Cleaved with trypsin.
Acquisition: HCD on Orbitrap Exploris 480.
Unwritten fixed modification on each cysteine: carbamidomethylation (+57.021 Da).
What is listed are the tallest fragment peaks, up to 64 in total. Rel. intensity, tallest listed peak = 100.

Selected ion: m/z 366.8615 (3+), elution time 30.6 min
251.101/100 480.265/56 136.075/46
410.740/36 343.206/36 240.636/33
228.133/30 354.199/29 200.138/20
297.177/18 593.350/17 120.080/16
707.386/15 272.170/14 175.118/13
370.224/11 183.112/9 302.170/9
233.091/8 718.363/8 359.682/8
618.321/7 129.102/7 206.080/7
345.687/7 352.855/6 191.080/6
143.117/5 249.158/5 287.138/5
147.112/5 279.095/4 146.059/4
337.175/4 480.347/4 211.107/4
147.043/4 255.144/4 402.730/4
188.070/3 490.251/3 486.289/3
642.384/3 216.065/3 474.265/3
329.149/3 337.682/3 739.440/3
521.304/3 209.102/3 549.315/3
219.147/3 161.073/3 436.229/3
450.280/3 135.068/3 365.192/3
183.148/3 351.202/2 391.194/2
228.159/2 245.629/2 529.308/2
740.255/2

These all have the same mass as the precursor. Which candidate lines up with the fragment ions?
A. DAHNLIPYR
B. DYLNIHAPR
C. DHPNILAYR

Choice B (DYLNIHAPR).

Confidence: confident
What each peak is:
m/z 136.075: imm. Y
m/z 175.118: y(1)
m/z 200.138: internal LN-CO
m/z 209.102: internal HA
m/z 228.133: internal LN
m/z 240.636: y(4)^2
m/z 251.101: a(2)
m/z 255.144: y(2)-NH3
m/z 272.170: y(2)
m/z 279.095: b(2)
m/z 297.177: y(5)^2
m/z 343.206: y(3)
m/z 345.687: y(6)-NH3^2
m/z 354.199: y(6)^2
m/z 365.192: internal NIH
m/z 391.194: internal YLN
m/z 410.740: y(7)^2
m/z 436.229: internal NIHA
m/z 480.265: y(4)
m/z 593.350: y(5)
m/z 707.386: y(6)